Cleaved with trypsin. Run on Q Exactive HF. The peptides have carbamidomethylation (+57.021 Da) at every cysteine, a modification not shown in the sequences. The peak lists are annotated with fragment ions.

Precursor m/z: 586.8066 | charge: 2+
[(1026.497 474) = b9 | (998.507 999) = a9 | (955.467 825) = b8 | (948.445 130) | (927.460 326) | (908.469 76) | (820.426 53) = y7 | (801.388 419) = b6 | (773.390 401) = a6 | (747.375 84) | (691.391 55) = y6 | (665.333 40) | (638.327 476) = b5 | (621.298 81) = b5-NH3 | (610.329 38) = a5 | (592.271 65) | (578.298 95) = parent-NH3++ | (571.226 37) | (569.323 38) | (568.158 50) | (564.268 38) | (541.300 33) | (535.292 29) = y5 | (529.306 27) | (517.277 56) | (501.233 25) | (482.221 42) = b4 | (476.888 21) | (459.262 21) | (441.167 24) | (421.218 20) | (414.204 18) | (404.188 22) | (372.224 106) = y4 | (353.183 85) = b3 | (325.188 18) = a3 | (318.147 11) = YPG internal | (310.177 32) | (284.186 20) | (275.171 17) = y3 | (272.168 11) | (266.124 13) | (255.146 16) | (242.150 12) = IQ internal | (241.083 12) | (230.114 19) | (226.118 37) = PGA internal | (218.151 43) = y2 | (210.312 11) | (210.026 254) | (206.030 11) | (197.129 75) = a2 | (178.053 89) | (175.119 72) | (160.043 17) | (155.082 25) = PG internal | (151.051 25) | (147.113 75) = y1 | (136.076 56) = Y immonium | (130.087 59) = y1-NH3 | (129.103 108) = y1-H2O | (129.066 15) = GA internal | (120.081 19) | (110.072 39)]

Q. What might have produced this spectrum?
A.
* [Gln->pyro-Glu]-QIQERYPGAK (0.99)